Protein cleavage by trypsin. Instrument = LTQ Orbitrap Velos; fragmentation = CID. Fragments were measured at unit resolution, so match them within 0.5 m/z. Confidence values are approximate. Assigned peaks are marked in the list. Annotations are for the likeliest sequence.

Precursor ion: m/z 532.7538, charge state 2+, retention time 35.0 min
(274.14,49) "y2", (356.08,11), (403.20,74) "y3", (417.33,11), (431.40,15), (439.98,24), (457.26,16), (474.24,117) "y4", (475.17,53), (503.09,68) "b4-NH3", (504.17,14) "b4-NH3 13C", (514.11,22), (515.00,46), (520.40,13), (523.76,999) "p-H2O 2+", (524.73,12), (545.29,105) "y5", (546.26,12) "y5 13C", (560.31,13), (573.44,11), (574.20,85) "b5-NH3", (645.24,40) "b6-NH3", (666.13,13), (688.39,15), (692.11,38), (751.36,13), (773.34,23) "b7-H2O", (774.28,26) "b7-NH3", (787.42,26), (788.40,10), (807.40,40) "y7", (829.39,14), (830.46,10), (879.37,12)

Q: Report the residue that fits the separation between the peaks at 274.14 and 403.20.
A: The residue mass of glutamate (E) is 129.04, which matches the gap of 129.06.

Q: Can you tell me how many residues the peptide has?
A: Its length is 9 residues.

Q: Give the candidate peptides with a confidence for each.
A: QEDFAAEVR (prob. 99%)

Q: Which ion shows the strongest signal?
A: m/z 523.76 is due to p-H2O 2+, that is, the whole peptide after loss of water.

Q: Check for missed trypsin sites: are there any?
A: Zero missed sites.